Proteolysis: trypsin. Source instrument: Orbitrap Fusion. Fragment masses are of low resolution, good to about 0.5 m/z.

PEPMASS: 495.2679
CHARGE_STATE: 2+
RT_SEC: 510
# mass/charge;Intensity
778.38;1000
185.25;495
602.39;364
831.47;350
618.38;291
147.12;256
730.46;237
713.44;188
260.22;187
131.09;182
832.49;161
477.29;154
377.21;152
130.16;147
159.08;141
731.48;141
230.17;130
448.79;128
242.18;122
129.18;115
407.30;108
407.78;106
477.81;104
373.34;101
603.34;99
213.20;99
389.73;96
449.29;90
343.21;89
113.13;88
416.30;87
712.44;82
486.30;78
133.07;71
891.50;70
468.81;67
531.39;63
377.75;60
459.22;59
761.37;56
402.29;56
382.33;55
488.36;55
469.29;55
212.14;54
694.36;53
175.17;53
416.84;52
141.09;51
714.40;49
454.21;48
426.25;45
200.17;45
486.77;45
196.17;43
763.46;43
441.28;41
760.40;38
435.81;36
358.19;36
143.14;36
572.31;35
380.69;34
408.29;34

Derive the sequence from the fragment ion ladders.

For the precursor at m/z 495.2679 in charge state 2+, the neutral mass is 988.521 Da.

From a start of water plus a proton (19.018), the y ions read from the C-terminal end:
y1 147.12: +128.10 = K/Q
y3 373.34: +226.22 = a gap, perhaps E + P, or L/I + L/I
y4 488.36: +115.02 = D
y5 602.39: +114.03 = N
y6 730.46: +128.07 = K/Q
y7 831.47: +101.01 = T
What is left from the last y ion to MH+: 158.06 = a gap, perhaps A + S, or G + T

From these steps alone: <gap 158.06>T(K/Q)ND<gap 226.22>(K/Q).

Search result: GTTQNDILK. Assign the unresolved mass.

158.06: GT, 158.069 by calculation
226.22: IL, 226.168 by calculation
The whole peptide comes to 988.519 Da, against 988.521 measured.

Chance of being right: 0.99
Peaks accounted for: y5 (602.39), y7 (831.47), y1 (147.12), y6 (730.46), y6-17 or b7-17 (713.44), y2 or b3 (260.22), a2 (131.09), y7 13C (832.49), y1-17 (130.16), b2 (159.08), y6 13C (731.48), b3-18 or y2-18 (242.18), y1-18 (129.18), y7-18^2+ (407.30), y3 (373.34), y5 13C (603.34), y7^2+ (416.30), y6-18 or b7-18 (712.44), precursor-18^2+ (486.30), y4 (488.36), b2-18 (141.09)